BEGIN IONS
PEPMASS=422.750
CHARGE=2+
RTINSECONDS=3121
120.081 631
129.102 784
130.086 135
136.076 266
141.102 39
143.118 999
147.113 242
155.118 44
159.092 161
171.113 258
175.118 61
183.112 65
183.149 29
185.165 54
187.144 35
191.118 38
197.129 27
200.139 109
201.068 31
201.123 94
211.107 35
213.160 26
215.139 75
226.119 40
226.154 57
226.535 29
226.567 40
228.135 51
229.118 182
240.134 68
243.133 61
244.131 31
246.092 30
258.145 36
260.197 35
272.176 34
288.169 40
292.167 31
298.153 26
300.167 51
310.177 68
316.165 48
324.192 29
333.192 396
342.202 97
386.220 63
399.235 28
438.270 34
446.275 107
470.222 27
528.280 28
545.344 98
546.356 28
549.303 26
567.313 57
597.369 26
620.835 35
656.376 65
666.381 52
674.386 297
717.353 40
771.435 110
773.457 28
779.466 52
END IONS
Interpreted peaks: 147.11 (y1) | 333.19 (y2) | 446.28 (y3) | 545.34 (y4) | 674.39 (y5) | 773.46 (y6) | 171.11 (b2) | 129.10 (y1-H2O) | 130.09 (y1-NH3) | 316.17 (y2-NH3) | 656.38 (y5-H2O) | 143.12 (a2) | 185.17 (int VI-CO) | 201.12 (int VE-CO) | 211.11 (int VE-H2O) | 213.16 (int VI) | 229.12 (int VE) | 324.19 (int EVI-H2O) | 342.20 (int EVI) | 528.28 (int EVIW) | 159.09 (imm(W))
ID: AVEVIWK
Chance of being right: 99%
Calculated monoisotopic mass: 843.4854 Da
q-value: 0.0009
Precursor neutral mass: 843.485 Da
Residues whose order the peaks leave open: none

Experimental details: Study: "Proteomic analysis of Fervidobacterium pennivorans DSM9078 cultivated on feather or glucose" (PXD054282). The biological source of the sample is Fervidobacterium pennivorans DSM 9078. Recorded for this sample: strain: DSM 9078; genome: CP003260. The protease here was trypsin. Spectra from Orbitrap Exploris 480.